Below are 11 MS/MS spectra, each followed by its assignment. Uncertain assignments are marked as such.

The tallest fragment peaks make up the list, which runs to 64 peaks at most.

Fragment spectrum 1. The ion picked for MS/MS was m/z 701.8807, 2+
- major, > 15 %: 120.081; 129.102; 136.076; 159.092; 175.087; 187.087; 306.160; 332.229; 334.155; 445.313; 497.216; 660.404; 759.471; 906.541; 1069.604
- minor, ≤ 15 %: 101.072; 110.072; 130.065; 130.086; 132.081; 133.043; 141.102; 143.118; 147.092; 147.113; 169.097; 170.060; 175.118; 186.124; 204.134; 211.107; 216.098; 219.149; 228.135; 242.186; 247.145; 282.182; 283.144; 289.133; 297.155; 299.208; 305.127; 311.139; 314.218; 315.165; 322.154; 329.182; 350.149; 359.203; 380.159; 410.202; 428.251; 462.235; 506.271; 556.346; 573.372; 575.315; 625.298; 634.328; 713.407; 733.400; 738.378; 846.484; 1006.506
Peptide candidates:
* FWYFVSQLK(+57.02)K - moderate, 75%
Ions assigned: 147.113 is y1 | 332.229 is y2 | 445.313 is y3 | 573.372 is y4 | 660.404 is y5 | 759.471 is y6 | 906.541 is y7 | 1069.604 is y8 | 334.155 is b2 | 497.216 is b3 | 129.102 is y1-H2O | 130.086 is y1-NH3 | 314.218 is y2-H2O | 556.346 is y4-NH3 | 306.160 is a2 | 216.098 is SQ internal | 219.149 is FV-CO internal | 247.145 is FV internal | 283.144 is YF-CO internal | 297.155 is VSQ-H2O internal | 299.208 is LK(+57.02) internal | 311.139 is YF internal | 315.165 is VSQ internal | 322.154 is WY-CO internal | 329.182 is SQL internal | 350.149 is WY internal | 428.251 is VSQL internal | 462.235 is FVSQ internal | 101.072 is imm. Q | 120.081 is imm. F | 136.076 is imm. Y | 159.092 is imm. W

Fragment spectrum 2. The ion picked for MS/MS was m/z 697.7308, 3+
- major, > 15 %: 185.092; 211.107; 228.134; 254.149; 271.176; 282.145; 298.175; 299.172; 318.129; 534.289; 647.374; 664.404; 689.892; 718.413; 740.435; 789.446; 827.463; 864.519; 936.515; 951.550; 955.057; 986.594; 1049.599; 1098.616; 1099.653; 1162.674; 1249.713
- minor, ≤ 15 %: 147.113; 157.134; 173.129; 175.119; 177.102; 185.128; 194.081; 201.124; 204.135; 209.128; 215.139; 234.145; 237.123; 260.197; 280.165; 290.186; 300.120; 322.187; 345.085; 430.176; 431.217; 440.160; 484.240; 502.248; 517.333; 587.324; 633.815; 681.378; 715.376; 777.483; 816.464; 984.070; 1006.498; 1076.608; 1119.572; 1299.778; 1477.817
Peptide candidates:
* VQALTTDISLIFAALK(+57.02)DSK - weak, 50%
* VQALTTDISLIFAALKD(+57.02)SK - very weak, 25%
Same sequence; the site is what is uncertain.
Ions assigned for the first candidate: 147.113 is y1 | 234.145 is y2 | 534.289 is y4 | 647.374 is y5 | 718.413 is y6 | 789.446 is y7 | 936.515 is y8 | 1049.599 is y9 | 1162.674 is y10 | 1249.713 is y11 | 1477.817 is y13 | 228.134 is b2 | 299.172 is b3 | 211.107 is b2-NH3 | 282.145 is b3-NH3 | 271.176 is a3 | 157.134 is AL-CO internal | 173.129 is IS-CO internal | 185.128 is AL internal | 201.124 is IS internal | 215.139 is LT internal | 300.120 is TTD-H2O internal | 318.129 is TTD internal | 431.217 is LTTD internal

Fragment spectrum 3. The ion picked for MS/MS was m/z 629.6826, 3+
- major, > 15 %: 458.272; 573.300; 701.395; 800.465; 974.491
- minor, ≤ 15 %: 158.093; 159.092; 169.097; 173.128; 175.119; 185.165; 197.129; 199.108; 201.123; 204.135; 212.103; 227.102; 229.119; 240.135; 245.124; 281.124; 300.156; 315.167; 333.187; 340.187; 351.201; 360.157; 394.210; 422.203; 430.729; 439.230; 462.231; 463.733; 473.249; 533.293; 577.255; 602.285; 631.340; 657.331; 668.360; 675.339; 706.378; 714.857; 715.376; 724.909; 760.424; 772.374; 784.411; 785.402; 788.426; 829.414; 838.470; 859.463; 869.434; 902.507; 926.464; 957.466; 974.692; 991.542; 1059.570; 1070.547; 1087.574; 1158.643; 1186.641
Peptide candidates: unidentified

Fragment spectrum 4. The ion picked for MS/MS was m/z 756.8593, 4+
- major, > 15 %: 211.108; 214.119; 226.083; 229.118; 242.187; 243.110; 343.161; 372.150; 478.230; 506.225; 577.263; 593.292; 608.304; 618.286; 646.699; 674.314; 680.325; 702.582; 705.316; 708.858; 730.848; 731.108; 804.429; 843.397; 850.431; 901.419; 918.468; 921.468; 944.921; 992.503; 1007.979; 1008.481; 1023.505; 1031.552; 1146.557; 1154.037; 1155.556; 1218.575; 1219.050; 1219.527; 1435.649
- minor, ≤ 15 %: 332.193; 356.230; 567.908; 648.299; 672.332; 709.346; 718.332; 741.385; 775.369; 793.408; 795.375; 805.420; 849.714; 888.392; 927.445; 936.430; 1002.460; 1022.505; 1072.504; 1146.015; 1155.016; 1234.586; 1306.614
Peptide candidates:
* LKNQEYETLDHLEC(+57.02)DLNLM(+57.02)FENAK - weak, 40%
Ions assigned: 332.193 is y3 | 608.304 is y5 | 242.187 is b2 | 356.230 is b3 | 1234.586 is b10 | 944.921 is b15++ | 936.430 is b22+++

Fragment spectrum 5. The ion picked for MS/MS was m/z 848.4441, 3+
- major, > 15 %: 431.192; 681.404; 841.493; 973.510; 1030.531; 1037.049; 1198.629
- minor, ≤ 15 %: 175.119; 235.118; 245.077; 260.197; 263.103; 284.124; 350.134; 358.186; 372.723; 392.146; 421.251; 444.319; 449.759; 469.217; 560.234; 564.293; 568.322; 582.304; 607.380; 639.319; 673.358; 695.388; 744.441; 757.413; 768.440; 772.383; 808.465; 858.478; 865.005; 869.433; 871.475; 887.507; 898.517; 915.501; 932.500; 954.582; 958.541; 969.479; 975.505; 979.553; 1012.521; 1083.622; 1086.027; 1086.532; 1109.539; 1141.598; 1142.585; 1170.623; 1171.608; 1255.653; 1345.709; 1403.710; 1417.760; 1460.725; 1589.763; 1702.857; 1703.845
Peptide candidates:
* (+57.02)-GSRPLLSFDPAFDELPHYALLK - very weak, 35%
Ions assigned: 260.197 is y2 | 444.319 is y4 | 607.380 is y5 | 744.441 is y6 | 372.723 is y6++ | 841.493 is y7 | 421.251 is y7++ | 954.582 is y8 | 1083.622 is y9 | 757.413 is y13++ | 1171.608 is y20++ | 358.186 is b3 | 568.322 is b5 | 681.404 is b6 | 768.440 is b7 | 915.501 is b8 | 1030.531 is b9 | 564.293 is b10++ | 1198.629 is b11 | 1345.709 is b12 | 673.358 is b12++ | 1460.725 is b13 | 1589.763 is b14 | 1702.857 is b15 | 1086.027 is b19++ | 1142.585 is b20++ | 1012.521 is b9-H2O | 887.507 is a8 | 1170.623 is a11 | 235.118 is PH internal | 245.077 is DE internal | 263.103 is FD internal | 284.124 is DPA internal | 350.134 is SFD internal | 392.146 is FDE internal | 431.192 is FDPA internal | 469.217 is PHYA internal | 560.234 is PAFDE internal | 582.304 is PHYAL internal | 695.388 is PHYALL internal | 1086.532 is b19++ 13C | 1703.845 is b15 13C

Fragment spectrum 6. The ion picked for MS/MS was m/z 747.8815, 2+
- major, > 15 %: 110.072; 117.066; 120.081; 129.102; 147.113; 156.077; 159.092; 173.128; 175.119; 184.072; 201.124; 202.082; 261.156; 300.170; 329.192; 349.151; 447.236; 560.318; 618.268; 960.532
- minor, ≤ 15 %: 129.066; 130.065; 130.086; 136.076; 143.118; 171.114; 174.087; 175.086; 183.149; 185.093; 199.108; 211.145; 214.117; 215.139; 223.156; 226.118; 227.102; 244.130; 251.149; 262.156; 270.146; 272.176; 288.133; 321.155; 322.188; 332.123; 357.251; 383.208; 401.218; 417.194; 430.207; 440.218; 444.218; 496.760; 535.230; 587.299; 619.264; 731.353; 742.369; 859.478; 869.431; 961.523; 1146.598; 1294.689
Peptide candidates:
* (+57.02)-SGFWTIWLWNK - moderate, 70%
Ions assigned: 147.113 is y1 | 261.156 is y2 | 447.236 is y3 | 560.318 is y4 | 859.478 is y6 | 960.532 is y7 | 1146.598 is y8 | 202.082 is b2 | 349.151 is b3 | 535.230 is b4 | 129.102 is y1-H2O | 130.086 is y1-NH3 | 244.130 is y2-NH3 | 430.207 is y3-NH3 | 184.072 is b2-H2O | 618.268 is b5-H2O | 731.353 is b6-H2O | 117.066 is a1 | 174.087 is a2 | 321.155 is a3 | 215.139 is TI internal | 272.176 is IW-CO internal | 288.133 is WT internal | 300.170 is IW internal | 383.208 is WTI-H2O internal | 401.218 is WTI internal | 587.299 is WTIW internal | 120.081 is imm. F | 159.092 is imm. W

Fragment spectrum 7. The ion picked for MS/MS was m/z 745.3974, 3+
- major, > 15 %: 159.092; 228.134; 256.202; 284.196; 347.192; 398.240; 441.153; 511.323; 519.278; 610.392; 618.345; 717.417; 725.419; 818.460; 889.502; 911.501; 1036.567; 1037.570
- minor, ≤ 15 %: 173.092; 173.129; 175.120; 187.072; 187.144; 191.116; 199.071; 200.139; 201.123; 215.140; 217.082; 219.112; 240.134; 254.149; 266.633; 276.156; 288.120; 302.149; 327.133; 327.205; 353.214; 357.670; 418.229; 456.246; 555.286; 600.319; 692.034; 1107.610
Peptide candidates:
* (+57.02)-LINLVDWSEAFATVVTAAEK - moderate, 75%
Ions assigned: 276.156 is y2 | 347.192 is y3 | 418.229 is y4 | 519.278 is y5 | 618.345 is y6 | 717.417 is y7 | 818.460 is y8 | 889.502 is y9 | 1036.567 is y10 | 1107.610 is y11 | 284.196 is b2 | 398.240 is b3 | 511.323 is b4 | 610.392 is b5 | 725.419 is b6 | 911.501 is b7 | 256.202 is a2 | 173.092 is AT internal | 173.129 is TV-CO internal | 191.116 is AF-CO internal | 199.071 is SE-H2O internal | 200.139 is IN-CO internal | 201.123 is TV internal | 217.082 is SE internal | 219.112 is AF internal | 228.134 is IN internal | 288.120 is SEA internal | 327.205 is NLV internal | 159.092 is imm. W

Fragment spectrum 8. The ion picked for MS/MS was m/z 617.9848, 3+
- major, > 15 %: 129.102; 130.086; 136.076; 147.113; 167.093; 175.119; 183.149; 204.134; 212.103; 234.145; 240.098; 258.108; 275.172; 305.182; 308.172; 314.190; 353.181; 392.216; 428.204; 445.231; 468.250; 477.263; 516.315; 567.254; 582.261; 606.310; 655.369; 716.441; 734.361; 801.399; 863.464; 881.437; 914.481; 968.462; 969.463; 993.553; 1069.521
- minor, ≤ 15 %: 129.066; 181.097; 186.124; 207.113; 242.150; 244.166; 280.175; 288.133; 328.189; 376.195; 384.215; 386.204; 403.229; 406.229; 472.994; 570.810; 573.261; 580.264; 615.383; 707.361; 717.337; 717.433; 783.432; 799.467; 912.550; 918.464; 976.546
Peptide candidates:
* (+57.02)-HLHPIQTSFQEATASK - very weak, 35%
* H(+57.02)LHPIQTSFQEATASK - very weak, 30%
* HLH(+57.02)PIQTSFQEATASK - very weak, 5%
Same sequence; the site is what is uncertain.
Ions assigned for the first candidate: 147.113 is y1 | 234.145 is y2 | 305.182 is y3 | 406.229 is y4 | 477.263 is y5 | 606.310 is y6 | 734.361 is y7 | 881.437 is y8 | 968.462 is y9 | 1069.521 is y10 | 308.172 is b2 | 445.231 is b3 | 655.369 is b5 | 328.189 is b5++ | 783.432 is b6 | 392.216 is b6++ | 129.102 is y1-H2O | 130.086 is y1-NH3 | 717.337 is y7-NH3 | 801.399 is b14-NH3++ | 167.093 is a1 | 280.175 is a2

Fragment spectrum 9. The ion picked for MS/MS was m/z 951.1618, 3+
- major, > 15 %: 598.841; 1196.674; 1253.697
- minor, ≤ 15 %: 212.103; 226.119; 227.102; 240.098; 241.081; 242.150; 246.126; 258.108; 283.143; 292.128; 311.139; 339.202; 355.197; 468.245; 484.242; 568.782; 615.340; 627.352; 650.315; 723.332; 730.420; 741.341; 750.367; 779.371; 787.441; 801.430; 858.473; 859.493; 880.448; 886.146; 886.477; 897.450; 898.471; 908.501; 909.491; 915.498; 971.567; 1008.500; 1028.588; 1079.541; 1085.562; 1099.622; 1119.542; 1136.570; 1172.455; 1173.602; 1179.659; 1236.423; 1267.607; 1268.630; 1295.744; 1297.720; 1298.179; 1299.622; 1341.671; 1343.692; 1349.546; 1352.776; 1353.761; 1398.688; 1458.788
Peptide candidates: unknown

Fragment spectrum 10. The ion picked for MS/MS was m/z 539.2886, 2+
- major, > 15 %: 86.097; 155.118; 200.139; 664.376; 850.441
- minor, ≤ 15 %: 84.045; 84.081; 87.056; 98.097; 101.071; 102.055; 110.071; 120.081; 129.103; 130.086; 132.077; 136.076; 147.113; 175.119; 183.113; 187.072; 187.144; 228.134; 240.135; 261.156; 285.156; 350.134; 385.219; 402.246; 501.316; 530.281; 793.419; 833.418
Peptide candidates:
* (+57.02)-GIGEYVNIR - moderate, 65%
Ions assigned: 175.119 is y1 | 402.246 is y3 | 501.316 is y4 | 664.376 is y5 | 793.419 is y6 | 850.441 is y7 | 228.134 is b2 | 285.156 is b3 | 385.219 is y3-NH3 | 833.418 is y7-NH3 | 87.056 is a1 | 200.139 is a2 | 530.281 is prec-H2O++ | 187.072 is GE internal | 350.134 is GEY internal | 84.045 is imm. E-H2O | 86.097 is imm. L/I | 102.055 is imm. E | 136.076 is imm. Y

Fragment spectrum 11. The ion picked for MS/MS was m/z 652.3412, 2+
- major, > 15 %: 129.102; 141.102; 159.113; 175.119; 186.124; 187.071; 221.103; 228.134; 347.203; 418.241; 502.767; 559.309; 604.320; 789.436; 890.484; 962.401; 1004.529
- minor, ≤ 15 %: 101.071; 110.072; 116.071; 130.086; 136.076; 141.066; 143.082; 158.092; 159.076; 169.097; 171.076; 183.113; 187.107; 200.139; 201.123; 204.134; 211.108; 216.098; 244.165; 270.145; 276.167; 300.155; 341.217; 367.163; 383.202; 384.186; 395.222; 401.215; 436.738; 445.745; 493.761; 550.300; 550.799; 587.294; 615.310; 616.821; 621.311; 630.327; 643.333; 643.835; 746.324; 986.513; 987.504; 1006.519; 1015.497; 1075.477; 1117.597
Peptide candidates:
* ADINTK(+57.02)WAATR - strong, 90%
Ions assigned: 175.119 is y1 | 276.167 is y2 | 347.203 is y3 | 418.241 is y4 | 604.320 is y5 | 789.436 is y6 | 395.222 is y6++ | 890.484 is y7 | 445.745 is y7++ | 1004.529 is y8 | 502.767 is y8++ | 559.309 is y9++ | 616.821 is y10++ | 187.071 is b2 | 300.155 is b3 | 158.092 is y1-NH3 | 401.215 is y4-NH3 | 587.294 is y5-NH3 | 436.738 is y7-H2O++ | 986.513 is y8-H2O | 987.504 is y8-NH3 | 493.761 is y8-H2O++ | 550.300 is y9-H2O++ | 550.799 is y9-NH3++ | 159.076 is a2 | 643.333 is prec-H2O++ | 143.082 is AA internal | 200.139 is IN-CO internal | 216.098 is NT internal | 228.134 is IN internal | 643.835 is prec-H2O++ 13C

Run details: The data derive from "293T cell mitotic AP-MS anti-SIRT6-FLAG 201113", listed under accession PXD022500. Sample source (organism): Homo sapiens. Sample details: strain: HEK293T; material: cells; treatment: paclitaxel (mitotic arrest); time: mitosis; medium: DMEM with 10% fetal bovine serum; extract: anti-FLAG immunoprecipitation, in-gel digest. Proteins were proteolysed with trypsin. Fragmentation by HCD; spectra measured on Q Exactive HF.